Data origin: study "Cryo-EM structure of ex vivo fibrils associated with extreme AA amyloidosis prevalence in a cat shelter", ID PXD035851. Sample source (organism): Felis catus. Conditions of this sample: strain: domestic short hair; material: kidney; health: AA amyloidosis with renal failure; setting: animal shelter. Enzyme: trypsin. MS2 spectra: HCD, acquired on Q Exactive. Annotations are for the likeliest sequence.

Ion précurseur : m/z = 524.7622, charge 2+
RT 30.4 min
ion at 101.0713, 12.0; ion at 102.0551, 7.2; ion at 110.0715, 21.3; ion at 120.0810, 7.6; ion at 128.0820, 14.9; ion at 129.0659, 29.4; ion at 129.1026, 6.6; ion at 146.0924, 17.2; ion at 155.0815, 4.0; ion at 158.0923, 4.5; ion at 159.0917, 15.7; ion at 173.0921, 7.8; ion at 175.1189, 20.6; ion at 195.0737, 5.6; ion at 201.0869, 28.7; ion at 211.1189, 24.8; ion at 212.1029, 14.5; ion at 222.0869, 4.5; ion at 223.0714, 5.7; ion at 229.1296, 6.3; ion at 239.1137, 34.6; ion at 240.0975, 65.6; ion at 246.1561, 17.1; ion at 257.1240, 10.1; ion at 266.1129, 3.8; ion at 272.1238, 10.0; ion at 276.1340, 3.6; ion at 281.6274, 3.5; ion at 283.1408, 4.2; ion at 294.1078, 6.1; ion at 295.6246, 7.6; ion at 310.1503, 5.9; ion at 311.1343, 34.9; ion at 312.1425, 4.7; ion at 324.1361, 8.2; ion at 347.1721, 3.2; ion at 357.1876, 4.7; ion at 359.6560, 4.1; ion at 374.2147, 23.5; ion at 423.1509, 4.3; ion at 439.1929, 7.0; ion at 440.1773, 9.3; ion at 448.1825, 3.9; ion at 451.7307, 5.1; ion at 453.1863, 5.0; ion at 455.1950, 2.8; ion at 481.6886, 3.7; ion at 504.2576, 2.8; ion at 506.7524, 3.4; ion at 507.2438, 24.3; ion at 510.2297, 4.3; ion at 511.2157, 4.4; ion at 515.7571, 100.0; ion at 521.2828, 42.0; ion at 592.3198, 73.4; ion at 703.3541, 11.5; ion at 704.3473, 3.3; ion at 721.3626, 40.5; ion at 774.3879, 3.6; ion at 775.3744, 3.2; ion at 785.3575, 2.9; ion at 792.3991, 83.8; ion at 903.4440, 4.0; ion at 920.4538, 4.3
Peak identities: 175.1189 y(1) +R, 246.1561 y(2) +A, 374.2147 y(3) +Q, 521.2828 y(4) +F, 592.3198 y(5) +A, 721.3626 y(6) +E, 792.3991 y(7) +A, 920.4538 y(8) +Q, 257.1240 b(2) +QQ, 158.0923 y(1)-NH3, 357.1876 y(3)-NH3, 504.2576 y(4)-NH3, 703.3541 y(6)-H2O, 774.3879 y(7)-H2O, 775.3744 y(7)-NH3, 451.7307 y(8)-H2O²⁺, 239.1137 b(2)-H2O, 240.0975 b(2)-NH3, 310.1503 b(3)-H2O, 311.1343 b(3)-NH3, 439.1929 b(4)-H2O, 440.1773 b(4)-NH3, 510.2297 b(5)-H2O, 511.2157 b(5)-NH3, 785.3575 b(7)-H2O, 101.0713 a(1), 229.1296 a(2), 515.7571 p-H2O²⁺, 173.0921 int(AE-CO), 201.0869 int(AE), 272.1238 int(AEA), 276.1340 int(FQ), 347.1721 int(AFQ), 102.0551 imm. E, 120.0810 imm. F
Putative peptide: QQAEAFQAR
Match confidence: 0.99
PTMs: none
Elemental formula: C44H69N15O15
Precursor error: +0.1 ppm
Share of listed intensity explained: 73%
Bonds covered: 8 of 8
Protein: Apolipoprotein E (NOP53, A0ABI7Y5R7)
Location: 472-480
Organism: Felis catus
Residues the ladder does not order: none